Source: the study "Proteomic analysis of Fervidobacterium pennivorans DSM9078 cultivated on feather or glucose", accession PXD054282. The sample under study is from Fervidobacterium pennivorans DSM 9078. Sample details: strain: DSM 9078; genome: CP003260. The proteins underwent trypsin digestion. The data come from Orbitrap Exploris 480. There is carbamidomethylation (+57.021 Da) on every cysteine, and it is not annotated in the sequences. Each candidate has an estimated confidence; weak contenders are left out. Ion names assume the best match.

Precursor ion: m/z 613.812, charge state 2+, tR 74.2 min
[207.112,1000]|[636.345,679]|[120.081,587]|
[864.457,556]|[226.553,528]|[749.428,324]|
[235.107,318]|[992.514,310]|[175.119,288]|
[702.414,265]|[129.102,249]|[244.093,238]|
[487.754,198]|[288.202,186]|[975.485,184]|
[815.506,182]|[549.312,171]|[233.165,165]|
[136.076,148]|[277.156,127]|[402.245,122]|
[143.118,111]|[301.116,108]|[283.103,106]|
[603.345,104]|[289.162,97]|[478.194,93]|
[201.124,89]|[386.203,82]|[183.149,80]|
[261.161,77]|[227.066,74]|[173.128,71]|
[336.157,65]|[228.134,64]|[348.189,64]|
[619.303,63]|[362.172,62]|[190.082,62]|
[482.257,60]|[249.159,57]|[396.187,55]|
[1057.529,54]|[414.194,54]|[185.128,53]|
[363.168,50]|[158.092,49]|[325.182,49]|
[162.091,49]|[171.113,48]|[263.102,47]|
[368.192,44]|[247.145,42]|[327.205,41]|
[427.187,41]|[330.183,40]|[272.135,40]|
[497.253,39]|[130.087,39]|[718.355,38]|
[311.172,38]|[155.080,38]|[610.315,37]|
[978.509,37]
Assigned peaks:
120.081: F immonium
158.092: y1-NH3
173.128: internal-IS-CO
175.119: y1
201.124: internal-IS
207.112: a2
228.134: internal-LN
233.165: internal-FL-CO
235.107: b2
244.093: internal-QD
261.161: internal-FL
272.135: y2-NH3
289.162: y2
330.183: internal-ISF-H2O
348.189: internal-ISF
363.168: b3
402.245: y3
478.194: b4
487.754: y8-H2O(2+)
549.312: y4
636.345: y5
749.428: y6
864.457: y7
975.485: y8-NH3
992.514: y8
Matches: {"SFQDISFLNR": "secure"}
Modifications: none
Formula: C55H83N15O17
Theoretical neutral mass: 1225.6091 Da
Explained intensity: 62%
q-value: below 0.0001
Protein match: 2-amino-4-hydroxy-6-hydroxymethyldihydropteridine diphosphokinase (Ferpe_2027, H9UEY1)
Location: 63-72
Measured neutral mass: 1225.609 Da